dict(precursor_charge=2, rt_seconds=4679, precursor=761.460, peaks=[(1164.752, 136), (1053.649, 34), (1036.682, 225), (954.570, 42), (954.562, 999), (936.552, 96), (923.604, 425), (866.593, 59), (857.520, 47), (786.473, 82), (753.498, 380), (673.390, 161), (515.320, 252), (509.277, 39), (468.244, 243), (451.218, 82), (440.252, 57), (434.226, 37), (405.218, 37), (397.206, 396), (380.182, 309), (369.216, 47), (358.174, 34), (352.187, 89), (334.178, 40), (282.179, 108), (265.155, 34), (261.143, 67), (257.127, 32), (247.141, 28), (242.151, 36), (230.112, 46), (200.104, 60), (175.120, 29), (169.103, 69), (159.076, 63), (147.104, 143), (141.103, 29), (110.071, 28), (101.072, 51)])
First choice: SAAQQLGLPVLGVLR (prob. 99%)
Modifications: none | Formula: C68H120N20O19 | Monoisotopic mass: 1520.9039 Da | Bonds covered: 8 of 14 | Precursor neutral mass: 1520.905 Da | Order taken from the database: S1-A2, P9-L14
Ion assignments: 175.120 (y1+), 753.498 (y7+), 866.593 (y8+), 923.604 (y9+), 1036.682 (y10+), 1164.752 (y11+), 159.076 (b2+), 230.112 (b3+), 358.174 (b4+), 101.072 (imm. Q)

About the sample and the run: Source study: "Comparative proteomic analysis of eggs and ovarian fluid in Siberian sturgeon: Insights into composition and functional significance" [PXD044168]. The biological source of the sample is Acipenser baerii. Cleaved with trypsin. The measurements were made on Orbitrap Exploris 480.